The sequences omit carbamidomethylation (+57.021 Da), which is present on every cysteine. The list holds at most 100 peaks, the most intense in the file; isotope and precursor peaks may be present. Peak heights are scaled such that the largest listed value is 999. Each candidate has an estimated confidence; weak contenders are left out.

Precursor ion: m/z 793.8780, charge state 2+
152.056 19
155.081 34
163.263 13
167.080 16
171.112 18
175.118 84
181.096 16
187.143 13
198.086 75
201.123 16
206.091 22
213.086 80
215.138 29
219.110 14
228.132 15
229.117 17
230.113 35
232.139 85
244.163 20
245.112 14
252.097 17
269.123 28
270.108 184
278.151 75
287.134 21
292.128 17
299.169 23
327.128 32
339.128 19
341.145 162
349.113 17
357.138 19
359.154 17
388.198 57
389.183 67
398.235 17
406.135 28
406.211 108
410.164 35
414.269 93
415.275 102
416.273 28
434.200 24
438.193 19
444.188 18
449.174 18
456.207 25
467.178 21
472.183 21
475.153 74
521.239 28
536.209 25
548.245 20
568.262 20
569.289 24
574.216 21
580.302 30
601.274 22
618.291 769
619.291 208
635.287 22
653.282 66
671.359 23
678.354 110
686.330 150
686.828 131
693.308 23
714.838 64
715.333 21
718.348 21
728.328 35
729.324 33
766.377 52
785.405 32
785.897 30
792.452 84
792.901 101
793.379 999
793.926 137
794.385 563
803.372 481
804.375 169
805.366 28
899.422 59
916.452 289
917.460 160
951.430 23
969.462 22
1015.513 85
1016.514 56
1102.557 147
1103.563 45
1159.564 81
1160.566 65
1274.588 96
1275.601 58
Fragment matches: 278.15 y2 +MK, 406.21 y3 +Q, 521.24 y4 +D, 618.29 y5 +P, 803.37 y7 +GQ, 916.45 y8 +I, 1015.51 y9 +V, 1102.56 y10 +S, 1159.56 y11 +G, 1274.59 y12 +N[Deamidated], 686.33 y13^2 +P, 714.84 y14^2 +G, 969.46 b11, 388.20 y3-H2O, 389.18 y3-NH3, 601.27 y5-NH3, 728.33 y6-H2O, 899.42 y8-NH3, 198.09 b3-H2O, 410.16 b5-H2O, 467.18 b6-H2O, 653.28 b8-H2O, 766.38 b9-H2O, 155.08 internal GP, 171.11 internal IG, 213.09 internal PN[Deamidated], 270.11 internal GPN[Deamidated], 299.17 internal IGQ, 327.13 internal GPN[Deamidated]G, 341.15 internal QPD, 357.14 internal PN[Deamidated]GS, 359.15 internal N[Deamidated]GSV, 456.21 internal PN[Deamidated]GSV, 472.18 internal PDQM, 569.29 internal PN[Deamidated]GSVI, 619.29 y5 iso1, 686.83 y13^2 iso1, 804.38 y7 iso1, 917.46 y8 iso1, 1016.51 y9 iso1, 1103.56 y10 iso1, 1160.57 y11 iso1, 1275.60 y12 iso1
Peptide: GTGPN[Deamidated]GSVIGQPDQMK
Estimated probability: 0.99
Other candidates: none close
Modifications: deamidation on N5
Calculated monoisotopic mass: 1585.7406 Da
Precursor error: +0.5 ppm
From protein: Peptidyl-prolyl cis-trans isomerase (SPO2233, Q5LR96)
Species: Ruegeria pomeroyi
Neutral mass: 1585.741 Da

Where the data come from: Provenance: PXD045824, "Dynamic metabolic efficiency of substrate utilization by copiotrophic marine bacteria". Organisms in this study: Alteromonas macleodii and Ruegeria pomeroyi DSS-3. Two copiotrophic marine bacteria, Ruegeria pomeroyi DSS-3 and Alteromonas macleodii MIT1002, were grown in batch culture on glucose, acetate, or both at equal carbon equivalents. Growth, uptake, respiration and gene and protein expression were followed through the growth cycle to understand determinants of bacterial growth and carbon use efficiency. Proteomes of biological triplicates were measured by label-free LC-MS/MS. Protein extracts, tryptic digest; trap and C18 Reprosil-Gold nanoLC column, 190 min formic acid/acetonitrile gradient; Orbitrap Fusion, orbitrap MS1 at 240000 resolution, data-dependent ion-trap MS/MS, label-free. Conditions of this sample: strain: DSS-3; material: cells; medium: acetate. The proteins had been digested by trypsin. The experiment used Orbitrap Fusion as its mass spectrometer.